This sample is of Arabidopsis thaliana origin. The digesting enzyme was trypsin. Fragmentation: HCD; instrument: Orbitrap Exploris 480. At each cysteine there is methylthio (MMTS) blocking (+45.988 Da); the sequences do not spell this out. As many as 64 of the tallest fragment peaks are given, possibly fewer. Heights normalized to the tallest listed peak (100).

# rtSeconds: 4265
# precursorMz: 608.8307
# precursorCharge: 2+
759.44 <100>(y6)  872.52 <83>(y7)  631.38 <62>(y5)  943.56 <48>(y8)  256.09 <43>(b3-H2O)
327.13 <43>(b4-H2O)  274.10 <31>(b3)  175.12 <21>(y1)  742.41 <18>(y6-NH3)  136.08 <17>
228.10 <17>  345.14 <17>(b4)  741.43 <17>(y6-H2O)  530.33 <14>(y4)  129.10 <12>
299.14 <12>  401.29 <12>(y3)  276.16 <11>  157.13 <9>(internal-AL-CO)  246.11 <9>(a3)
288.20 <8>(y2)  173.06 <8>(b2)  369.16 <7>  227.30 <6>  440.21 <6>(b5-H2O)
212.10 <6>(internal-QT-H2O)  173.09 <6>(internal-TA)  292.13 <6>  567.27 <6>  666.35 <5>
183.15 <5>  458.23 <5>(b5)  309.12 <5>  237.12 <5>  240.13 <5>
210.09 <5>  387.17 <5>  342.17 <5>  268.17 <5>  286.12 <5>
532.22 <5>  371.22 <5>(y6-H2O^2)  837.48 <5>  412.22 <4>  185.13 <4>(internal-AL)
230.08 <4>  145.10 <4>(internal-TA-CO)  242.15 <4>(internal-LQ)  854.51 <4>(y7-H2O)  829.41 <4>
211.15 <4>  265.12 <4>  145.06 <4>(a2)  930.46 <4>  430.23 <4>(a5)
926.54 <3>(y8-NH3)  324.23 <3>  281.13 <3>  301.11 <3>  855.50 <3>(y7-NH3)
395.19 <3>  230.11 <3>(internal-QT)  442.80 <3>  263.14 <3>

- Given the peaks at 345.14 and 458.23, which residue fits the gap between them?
  The gap comes to 113.09. The residue that fits is leucine or isoleucine (L/I), residue mass 113.08.

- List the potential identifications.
  N(+0.98)GTALQTELIR
Confidence: 0.99

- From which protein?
  Phenylalanine ammonia-lyase 2 (PAL2, P45724), residues 125 to 135 (other genes whose proteins hold it: 1).

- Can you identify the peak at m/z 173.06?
  The signal at m/z 173.06 corresponds to b2, namely the first 2 residues (NG), charge 1+.

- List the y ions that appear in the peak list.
  y1, y2, y3, y4, y5, y6, y7 and y8.